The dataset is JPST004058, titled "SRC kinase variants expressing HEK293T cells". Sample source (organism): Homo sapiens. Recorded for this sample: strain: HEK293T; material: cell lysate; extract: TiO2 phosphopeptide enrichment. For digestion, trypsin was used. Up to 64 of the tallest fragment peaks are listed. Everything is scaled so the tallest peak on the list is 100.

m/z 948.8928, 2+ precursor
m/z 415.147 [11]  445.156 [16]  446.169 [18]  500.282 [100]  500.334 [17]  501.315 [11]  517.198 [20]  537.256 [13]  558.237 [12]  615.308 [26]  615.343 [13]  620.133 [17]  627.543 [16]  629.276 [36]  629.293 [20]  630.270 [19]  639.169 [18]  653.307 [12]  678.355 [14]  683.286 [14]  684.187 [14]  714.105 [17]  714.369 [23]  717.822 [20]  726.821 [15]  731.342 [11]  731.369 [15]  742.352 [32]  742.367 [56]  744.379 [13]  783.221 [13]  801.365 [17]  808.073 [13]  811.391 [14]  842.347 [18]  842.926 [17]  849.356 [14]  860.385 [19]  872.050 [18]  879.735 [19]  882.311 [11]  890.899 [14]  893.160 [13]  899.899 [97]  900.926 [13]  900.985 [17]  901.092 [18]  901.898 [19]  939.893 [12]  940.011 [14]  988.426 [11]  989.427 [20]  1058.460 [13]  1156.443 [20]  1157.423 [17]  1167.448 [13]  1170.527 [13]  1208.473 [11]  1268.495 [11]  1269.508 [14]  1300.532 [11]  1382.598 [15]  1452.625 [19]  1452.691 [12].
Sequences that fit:
- AEDEALLS[Phospho]EEDDPIDR (confidence 0.99)
Molecular formula: C74H118N19O37P | Precursor error: +1.9 ppm | Matched intensity: 44% | Source protein: Neurogenic locus notch homolog protein 2 (NOTCH2, Q04721) | Location: 1771-1786 | Taxon: Homo sapiens | Order taken from the database: A1-E4, A5-L6, P13-R16
Identified fragments: 500.28: y4; 615.31: y5; 988.43: y8; 1268.50: y10; 1452.63: y12; 726.82: y12^2; 445.16: b4; 629.28: b6; 742.37: b7; 1167.45: b10; 842.35: y7-NH3; 1170.53: y10-H3PO4; 717.82: y12-H2O^2; 742.35: y13-H3PO4^2; 811.39: b8-H3PO4; 714.37: a7; 899.90: precursor-H3PO4^2; 939.89: precursor-H2O^2; 1269.51: y10+i